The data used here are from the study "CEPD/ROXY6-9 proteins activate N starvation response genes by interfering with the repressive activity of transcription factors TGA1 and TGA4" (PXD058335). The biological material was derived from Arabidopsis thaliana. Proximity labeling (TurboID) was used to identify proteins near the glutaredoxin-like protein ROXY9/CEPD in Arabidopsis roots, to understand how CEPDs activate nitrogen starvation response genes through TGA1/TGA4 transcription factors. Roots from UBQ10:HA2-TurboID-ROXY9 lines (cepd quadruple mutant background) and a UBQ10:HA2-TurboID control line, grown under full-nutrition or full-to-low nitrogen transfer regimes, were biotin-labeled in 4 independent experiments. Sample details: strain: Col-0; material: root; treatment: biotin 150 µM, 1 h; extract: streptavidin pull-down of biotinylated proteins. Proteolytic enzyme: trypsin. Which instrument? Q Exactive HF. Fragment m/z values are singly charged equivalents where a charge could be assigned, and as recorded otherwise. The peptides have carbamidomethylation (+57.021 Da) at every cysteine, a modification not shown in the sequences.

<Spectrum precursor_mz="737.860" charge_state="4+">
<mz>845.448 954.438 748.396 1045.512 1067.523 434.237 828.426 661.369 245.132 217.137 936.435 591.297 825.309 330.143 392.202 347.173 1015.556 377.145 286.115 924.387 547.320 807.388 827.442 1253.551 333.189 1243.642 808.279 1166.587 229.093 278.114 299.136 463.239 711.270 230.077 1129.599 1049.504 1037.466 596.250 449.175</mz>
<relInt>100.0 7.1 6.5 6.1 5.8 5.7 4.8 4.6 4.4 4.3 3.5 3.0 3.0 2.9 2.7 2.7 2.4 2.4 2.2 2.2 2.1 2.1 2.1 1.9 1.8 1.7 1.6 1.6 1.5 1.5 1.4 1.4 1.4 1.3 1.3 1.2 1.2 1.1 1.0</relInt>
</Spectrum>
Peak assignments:
- y3+ +ASR, 333.189
- y4+ +T, 434.237
- y5+ +L, 547.320
- y6+ +N, 661.369
- y7+ +S, 748.396
- y8+ +P, 845.448
- y10+ +GL, 1015.556
- y11+ +N, 1129.599
- y12+ +N, 1243.642
- b2+ +LM, 245.132
- b3+ +F, 392.202
- b4+ +A, 463.239
- b5+ +Q, 591.297
- b8+ +FSE, 954.438
- b9+ +L, 1067.523
- b10+ +V, 1166.587
- y8-H2O+, 827.442
- y8-NH3+, 828.426
- b7-H2O+, 807.388
- b8-H2O+, 936.435
- a2+, 217.137
- int(NN), 229.093
- int(ND), 230.077
- int(YN), 278.114
- int(NNG), 286.115
- int(PSN), 299.136
- int(FAQ), 347.173
- int(NDF), 377.145
- int(YNNG), 449.175
Best hit: LMFAQFSELVNDFYNNGLPSNLTASR [0.99]
Modified residues: none
Matched intensity: 89%
Residues whose order the peaks leave open: L1-M2, F6-E8, N11-Y14, G17-L18, A24-R26